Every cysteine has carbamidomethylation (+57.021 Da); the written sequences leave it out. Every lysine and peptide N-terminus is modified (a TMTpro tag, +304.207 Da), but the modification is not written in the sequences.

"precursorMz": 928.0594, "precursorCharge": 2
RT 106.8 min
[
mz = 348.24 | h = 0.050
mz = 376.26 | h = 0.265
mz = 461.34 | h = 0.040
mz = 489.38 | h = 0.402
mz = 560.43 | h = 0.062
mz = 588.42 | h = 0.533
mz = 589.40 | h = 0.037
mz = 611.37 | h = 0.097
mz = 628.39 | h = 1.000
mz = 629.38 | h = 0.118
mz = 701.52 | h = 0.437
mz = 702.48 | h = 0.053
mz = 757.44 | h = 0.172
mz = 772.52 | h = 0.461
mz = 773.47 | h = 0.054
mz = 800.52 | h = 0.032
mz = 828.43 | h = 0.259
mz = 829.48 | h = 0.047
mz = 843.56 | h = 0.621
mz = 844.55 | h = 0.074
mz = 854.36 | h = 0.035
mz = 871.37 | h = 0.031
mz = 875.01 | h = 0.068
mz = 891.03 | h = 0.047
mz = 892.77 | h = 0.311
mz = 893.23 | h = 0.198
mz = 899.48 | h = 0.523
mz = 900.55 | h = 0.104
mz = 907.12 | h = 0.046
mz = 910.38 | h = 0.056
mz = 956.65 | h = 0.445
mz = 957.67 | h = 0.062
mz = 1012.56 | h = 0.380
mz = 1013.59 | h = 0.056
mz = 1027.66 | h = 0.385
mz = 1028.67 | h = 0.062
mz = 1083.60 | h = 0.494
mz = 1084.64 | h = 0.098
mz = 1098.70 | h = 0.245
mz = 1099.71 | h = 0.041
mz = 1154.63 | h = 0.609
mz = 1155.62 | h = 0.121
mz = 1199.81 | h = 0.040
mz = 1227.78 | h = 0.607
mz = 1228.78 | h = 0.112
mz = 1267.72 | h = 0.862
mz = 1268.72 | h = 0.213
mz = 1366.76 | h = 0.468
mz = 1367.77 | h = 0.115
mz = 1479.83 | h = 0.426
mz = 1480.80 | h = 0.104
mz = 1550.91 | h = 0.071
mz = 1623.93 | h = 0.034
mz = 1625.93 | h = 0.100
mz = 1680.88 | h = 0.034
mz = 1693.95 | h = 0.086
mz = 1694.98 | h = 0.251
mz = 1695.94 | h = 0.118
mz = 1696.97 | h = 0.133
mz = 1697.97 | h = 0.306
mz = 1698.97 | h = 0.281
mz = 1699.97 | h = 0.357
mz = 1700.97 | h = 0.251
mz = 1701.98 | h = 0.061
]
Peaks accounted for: y5 at 628.39, y6 at 757.44, y7 at 828.43, y8 at 899.48, y9 at 1012.56, y10 at 1083.60, y11 at 1154.63, y12 at 1267.72, y13 at 1366.76, y14 at 1479.83, b1 at 376.26, b2 at 489.38, b3 at 588.42, b4 at 701.52, b5 at 772.52, b6 at 843.56, b7 at 956.65, b8 at 1027.66, b9 at 1098.70, b10 at 1227.78, b14 at 1680.88, y5-17 at 611.37, b13-17 at 1550.91, a1 at 348.24, a2 at 461.34, a3 at 560.43, a10 at 1199.81, b3 M+1 at 589.40, y5 M+1 at 629.38, b4 M+1 at 702.48, b5 M+1 at 773.47, y7 M+1 at 829.48, b6 M+1 at 844.55, y8 M+1 at 900.55, b7 M+1 at 957.67, y9 M+1 at 1013.59, b8 M+1 at 1028.67, y10 M+1 at 1084.64, b9 M+1 at 1099.71, y11 M+1 at 1155.62, b10 M+1 at 1228.78, y12 M+1 at 1268.72, y13 M+1 at 1367.77, y14 M+1 at 1480.80
Top hit: ALVLAAIAAEPGWLR [leaning, 80%]; alternatively ALVLAALAAEPGWLR [doubtful, 20%]
Measured neutral mass: 1854.104 Da

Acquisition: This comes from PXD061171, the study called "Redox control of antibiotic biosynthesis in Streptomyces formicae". The sample was prepared from Streptomyces formicae. Experimental condition: material: whole-cell biomass; medium: SFM agar; time: 5 days growth. Peptides were produced with trypsin as the protease. Note that the data were acquired on Orbitrap Eclipse with CID fragmentation. Low-resolution MS/MS; allow 0.5 m/z on fragment masses.